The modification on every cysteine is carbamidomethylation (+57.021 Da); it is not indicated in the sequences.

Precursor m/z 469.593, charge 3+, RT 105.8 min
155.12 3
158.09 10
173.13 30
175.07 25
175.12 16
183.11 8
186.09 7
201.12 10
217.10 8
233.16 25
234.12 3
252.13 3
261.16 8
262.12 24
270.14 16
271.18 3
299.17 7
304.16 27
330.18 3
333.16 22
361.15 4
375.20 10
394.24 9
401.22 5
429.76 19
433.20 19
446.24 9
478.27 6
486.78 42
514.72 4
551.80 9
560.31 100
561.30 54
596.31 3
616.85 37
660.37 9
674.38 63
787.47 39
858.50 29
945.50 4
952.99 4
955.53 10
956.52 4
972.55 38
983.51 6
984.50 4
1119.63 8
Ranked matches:
1) SSLFNALLKEER (prob. 0.99)
Modified residues: none
Theoretical neutral mass: 1405.7565 Da
Matched intensity: 92%
Species: Aquifex aeolicus
Neutral mass: 1405.757 Da
Order taken from the database: none
Fragment matches:
175.12  y1
304.16  y2
433.20  y3
561.30  y4
674.38  y5
787.47  y6
394.24  y6(2+)
858.50  y7
429.76  y7(2+)
972.55  y8
486.78  y8(2+)
560.31  y9(2+)
616.85  y10(2+)
660.37  y11(2+)
175.07  b2
158.09  y1-NH3
955.53  y8-NH3
478.27  y8-NH3(2+)
551.80  y9-NH3(2+)
270.14  b3-H2O
173.13  int SL-CO
183.11  int SL-H2O
186.09  int NA
201.12  int SL
233.16  int LF-CO
234.12  int FN-CO
261.16  int LF
262.12  int FN
299.17  int NAL
333.16  int FNA
375.20  int LFN
446.24  int LFNA

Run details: Sample organism: Aquifex aeolicus. Recorded for this sample: strain: VF5; material: cells; medium: SME mineral medium with H2/CO2 and thiosulfate; time: late exponential phase; extract: soluble fraction. The protease used was trypsin. Precursors were fragmented using HCD; instrument: Q Exactive.